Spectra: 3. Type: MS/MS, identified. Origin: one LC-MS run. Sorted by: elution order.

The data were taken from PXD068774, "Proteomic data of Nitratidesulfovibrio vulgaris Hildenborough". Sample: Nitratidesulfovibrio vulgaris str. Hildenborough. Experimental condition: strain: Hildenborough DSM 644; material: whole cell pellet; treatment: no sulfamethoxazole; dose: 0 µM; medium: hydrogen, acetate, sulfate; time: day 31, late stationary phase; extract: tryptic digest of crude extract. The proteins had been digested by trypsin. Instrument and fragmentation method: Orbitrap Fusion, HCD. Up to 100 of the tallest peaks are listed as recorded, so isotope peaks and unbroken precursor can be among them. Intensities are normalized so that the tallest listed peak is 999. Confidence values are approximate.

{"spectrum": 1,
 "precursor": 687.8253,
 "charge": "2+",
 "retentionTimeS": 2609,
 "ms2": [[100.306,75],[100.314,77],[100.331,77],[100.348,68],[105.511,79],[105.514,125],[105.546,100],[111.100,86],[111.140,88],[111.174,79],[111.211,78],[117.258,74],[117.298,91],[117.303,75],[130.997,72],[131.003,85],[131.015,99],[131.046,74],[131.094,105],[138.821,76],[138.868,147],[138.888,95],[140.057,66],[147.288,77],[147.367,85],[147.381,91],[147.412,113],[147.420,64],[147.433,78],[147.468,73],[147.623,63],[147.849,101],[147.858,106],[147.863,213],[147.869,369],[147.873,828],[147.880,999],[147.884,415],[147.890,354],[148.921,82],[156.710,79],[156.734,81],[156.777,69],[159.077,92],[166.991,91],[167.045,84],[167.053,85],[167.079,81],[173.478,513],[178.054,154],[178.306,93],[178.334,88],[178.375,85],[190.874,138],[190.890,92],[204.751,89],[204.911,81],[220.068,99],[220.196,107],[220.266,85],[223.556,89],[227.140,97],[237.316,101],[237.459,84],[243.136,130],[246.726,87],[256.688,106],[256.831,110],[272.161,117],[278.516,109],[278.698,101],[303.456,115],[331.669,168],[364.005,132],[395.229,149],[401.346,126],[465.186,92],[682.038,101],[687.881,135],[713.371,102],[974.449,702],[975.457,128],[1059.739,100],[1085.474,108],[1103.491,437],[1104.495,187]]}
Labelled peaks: {"395.229": "y3 +FTK", "974.449": "y8", "1103.491": "y9 +E", "159.077": "b2 +SA", "272.161": "b3 +I", "1085.474": "y9-H2O", "975.457": "y8 13C", "1104.495": "y9 13C"}
Proposed sequence: SAIEGETYEFTK
Posterior probability: 0.90
Could also be: none found
Elemental formula: C61H91N13O23; Taxon: Nitratidesulfovibrio vulgaris

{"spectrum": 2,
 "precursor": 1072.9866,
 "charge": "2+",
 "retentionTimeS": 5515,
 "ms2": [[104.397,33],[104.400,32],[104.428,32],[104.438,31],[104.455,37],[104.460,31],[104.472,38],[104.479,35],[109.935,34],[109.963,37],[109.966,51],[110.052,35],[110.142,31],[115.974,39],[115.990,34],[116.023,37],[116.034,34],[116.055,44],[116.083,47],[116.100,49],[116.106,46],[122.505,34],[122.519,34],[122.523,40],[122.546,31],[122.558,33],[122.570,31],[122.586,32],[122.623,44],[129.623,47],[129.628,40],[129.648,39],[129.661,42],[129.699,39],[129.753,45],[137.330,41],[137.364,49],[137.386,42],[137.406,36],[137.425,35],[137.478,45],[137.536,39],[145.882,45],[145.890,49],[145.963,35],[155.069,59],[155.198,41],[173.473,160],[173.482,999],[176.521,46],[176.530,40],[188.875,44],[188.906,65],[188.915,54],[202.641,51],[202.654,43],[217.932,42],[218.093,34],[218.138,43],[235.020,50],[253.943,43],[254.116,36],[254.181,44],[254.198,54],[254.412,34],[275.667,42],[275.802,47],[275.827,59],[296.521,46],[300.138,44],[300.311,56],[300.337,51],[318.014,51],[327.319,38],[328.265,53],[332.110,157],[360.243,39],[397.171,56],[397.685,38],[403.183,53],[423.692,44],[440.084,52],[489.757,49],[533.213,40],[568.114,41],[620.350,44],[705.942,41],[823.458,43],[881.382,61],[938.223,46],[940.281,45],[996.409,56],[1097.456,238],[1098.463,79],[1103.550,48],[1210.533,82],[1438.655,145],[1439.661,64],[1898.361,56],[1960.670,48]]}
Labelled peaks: {"881.382": "y9", "996.409": "y10 +D", "1097.456": "y11 +T", "1210.533": "y12 +L", "1438.655": "y14 +DL", "332.110": "b3 +SED", "1098.463": "y11 13C", "1439.661": "y14 13C"}
Proposed sequence: SEDVYIDLLTDSGTGAMSDR
Posterior probability: 0.90
Could also be: none found
Elemental formula: C88H141N23O37S; Taxon: Nitratidesulfovibrio vulgaris

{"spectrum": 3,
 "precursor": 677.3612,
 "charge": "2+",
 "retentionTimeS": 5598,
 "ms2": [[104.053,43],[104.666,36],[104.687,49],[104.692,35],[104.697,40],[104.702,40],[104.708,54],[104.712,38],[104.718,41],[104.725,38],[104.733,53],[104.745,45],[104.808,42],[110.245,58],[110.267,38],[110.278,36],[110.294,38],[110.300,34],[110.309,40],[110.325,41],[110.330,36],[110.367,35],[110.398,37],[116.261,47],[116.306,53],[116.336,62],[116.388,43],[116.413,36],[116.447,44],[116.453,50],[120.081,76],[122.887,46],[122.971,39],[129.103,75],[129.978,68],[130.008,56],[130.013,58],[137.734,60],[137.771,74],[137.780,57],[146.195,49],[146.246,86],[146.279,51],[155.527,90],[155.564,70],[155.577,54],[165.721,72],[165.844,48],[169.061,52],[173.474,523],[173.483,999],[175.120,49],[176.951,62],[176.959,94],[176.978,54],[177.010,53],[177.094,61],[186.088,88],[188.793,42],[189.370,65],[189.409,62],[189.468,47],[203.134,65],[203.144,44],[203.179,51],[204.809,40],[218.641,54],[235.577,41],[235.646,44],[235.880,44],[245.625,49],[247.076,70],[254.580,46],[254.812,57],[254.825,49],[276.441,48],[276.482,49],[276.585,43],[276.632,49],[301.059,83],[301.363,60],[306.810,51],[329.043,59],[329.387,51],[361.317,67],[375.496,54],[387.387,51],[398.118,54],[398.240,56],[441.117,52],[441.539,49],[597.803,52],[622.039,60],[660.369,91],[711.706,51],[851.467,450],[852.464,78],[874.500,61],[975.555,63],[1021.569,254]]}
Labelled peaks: {"175.120": "y1 +R", "851.467": "y7", "1021.569": "y9 +GI", "186.088": "b2 +AN", "169.061": "b2-NH3", "120.081": "imm F", "852.464": "y7 13C"}
Proposed sequence: ANFGIGLTYLER
Posterior probability: 0.90
Could also be: none found
Elemental formula: C62H96N16O18; Taxon: Nitratidesulfovibrio vulgaris